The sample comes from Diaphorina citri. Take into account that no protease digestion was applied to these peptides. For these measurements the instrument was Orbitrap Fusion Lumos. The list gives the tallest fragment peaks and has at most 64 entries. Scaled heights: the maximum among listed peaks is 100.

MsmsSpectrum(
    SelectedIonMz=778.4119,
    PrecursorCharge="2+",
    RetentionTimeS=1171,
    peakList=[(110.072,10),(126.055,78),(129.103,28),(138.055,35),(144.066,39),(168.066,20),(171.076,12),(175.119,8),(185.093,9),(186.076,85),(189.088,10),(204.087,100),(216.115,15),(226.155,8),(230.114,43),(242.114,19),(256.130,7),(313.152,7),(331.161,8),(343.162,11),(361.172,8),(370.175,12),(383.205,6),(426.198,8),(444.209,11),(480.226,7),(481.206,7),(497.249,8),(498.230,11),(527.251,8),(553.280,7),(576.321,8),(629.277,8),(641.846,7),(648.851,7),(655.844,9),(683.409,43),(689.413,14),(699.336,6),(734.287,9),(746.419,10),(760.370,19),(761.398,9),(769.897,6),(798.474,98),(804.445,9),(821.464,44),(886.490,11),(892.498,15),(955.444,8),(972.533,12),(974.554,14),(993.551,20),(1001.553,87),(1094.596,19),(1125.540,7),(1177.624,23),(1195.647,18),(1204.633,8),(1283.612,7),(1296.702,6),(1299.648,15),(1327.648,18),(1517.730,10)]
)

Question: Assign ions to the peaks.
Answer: 383.205 (y3+ +HLN), 497.249 (y4+ +N), 821.464 (y7+ +PKV), 892.498 (y8+ +A), 993.551 (y9+ +T), 1094.596 (y10+ +T), 1195.647 (y11+ +T), 1296.702 (y12+ +T), 648.851 (y12++), 189.088 (b2+ +ST), 361.172 (b4+ +AT), 655.844 (b13++), 480.226 (y4-NH3+), 804.445 (y7-NH3+), 1177.624 (y11-H2O+), 171.076 (b2-H2O+), 242.114 (b3-H2O+), 343.162 (b4-H2O+), 444.209 (b5-H2O+), 769.897 (parent-NH3++), 689.413 (int PKVNHL), 110.072 (imm. H)

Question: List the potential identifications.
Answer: STATTTTAPKVNHLN
How sure: 0.99